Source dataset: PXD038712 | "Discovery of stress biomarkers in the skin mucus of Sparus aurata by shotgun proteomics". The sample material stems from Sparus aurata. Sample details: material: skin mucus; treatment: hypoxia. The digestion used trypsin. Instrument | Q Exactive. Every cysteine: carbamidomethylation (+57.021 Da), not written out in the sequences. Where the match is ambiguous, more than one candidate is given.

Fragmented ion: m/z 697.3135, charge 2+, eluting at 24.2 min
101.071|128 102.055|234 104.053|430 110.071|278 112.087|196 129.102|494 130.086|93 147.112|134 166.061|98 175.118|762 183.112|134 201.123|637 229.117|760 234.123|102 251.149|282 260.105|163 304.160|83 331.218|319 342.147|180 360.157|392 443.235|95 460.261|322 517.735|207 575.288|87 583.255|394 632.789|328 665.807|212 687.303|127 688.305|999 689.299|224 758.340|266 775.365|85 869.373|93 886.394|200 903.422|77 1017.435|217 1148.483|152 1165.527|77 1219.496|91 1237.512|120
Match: EVMMQAEDERR (99%)
Modified residues: none | Elemental formula: C54H92N18O21S2 | Error: -0.1 ppm | Explained intensity: 76% | From protein: Myosin-10-like (myh14, A0A671X9Y8) | Protein's organism: Sparus aurata | Order taken from the database: A6-E7
Marked peaks: Q immonium at 101.07, a1 at 102.06, M immonium at 104.05, R-NH3 immonium at 112.09, y1 at 175.12, a2 at 201.12, b2 at 229.12, internal-MQ at 260.11, y2 at 331.22, b3-H2O at 342.15, b3 at 360.16, y3-NH3 at 443.24, y3 at 460.26, y8^2 at 517.74, y4 at 575.29, y9^2 at 583.26, y10^2 at 632.79, y5-NH3 at 687.30, precursor-H2O^2 at 688.31, y6-NH3 at 758.34, y6 at 775.37, y7-NH3 at 886.39, y7 at 903.42, y8-NH3 at 1017.44, y9-NH3 at 1148.48, b10 at 1219.50